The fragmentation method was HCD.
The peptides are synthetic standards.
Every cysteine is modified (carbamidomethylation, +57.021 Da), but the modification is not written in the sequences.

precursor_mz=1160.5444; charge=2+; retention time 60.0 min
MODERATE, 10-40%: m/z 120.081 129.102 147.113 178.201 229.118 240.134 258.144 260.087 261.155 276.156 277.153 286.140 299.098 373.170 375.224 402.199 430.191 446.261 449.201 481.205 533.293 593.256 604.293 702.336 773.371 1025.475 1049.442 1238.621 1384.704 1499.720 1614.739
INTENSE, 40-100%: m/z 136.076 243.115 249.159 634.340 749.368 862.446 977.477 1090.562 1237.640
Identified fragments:
* 147.113 = y1 +K
* 276.156 = y2 +E
* 375.224 = y3 +V
* 446.261 = y4 +A
* 533.293 = y5 +S
* 634.340 = y6 +T
* 749.368 = y7 +D
* 862.446 = y8 +I
* 977.477 = y9 +D
* 1090.562 = y10 +L
* 1237.640 = y11 +F
* 1384.704 = y12 +F
* 1499.720 = y13 +D
* 1614.739 = y14 +D
* 277.153 = b2 +YL
* 449.201 = b4 +GD
* 593.256 = b6 +SG
* 129.102 = y1-H2O
* 258.144 = y2-H2O
* 249.159 = a2
* 229.118 = internal LD
* 260.087 = internal GDS
* 286.140 = internal LGD
* 373.170 = internal LGDS
* 120.081 = immonium F
* 136.076 = immonium Y
Peptide: YLGDSGLDDFFLDIDTSAVEK
Confidence: 99%
Theoretical neutral mass: 2319.0794 Da
Precursor error: -2.2 ppm
Residues the ladder does not order: Y1-L2, G3-D4, S5-G6